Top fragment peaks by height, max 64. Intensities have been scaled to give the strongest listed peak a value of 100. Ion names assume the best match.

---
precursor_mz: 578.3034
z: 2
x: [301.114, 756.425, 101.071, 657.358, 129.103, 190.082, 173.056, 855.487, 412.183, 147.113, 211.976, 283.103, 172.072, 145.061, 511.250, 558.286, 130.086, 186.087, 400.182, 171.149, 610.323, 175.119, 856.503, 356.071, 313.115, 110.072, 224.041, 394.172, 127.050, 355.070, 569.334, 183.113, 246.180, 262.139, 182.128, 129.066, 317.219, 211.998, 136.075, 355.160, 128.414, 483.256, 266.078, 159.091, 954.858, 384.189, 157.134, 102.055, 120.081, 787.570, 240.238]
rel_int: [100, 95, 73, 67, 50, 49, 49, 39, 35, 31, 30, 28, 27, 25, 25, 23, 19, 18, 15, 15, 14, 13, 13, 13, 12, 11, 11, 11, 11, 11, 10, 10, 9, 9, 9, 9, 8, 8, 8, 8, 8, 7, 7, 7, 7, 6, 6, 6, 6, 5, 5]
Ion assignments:
- 147.113: y1
- 246.180: y2
- 317.219: y3
- 558.286: y6
- 657.358: y7
- 756.425: y8
- 855.487: y9
- 173.056: b2
- 301.114: b3
- 400.182: b4
- 129.103: y1-18
- 130.086: y1-17
- 283.103: b3-18
- 145.061: a2
- 186.087: internal GQ
- 313.115: internal N(-17.03)GSA
- 101.071: imm Q
Best candidate: DGQVVVN(-17.03)GSAVK
Probability: 70%
Other contenders: none of these (confidence 30%)
Observed mass: 1154.592 Da

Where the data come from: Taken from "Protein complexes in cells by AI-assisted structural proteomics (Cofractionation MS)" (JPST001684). Organism: Bacillus subtilis subsp. subtilis str. 168. Experimental condition: strain: 168. Protein cleavage by trypsin. Acquired on Q Exactive.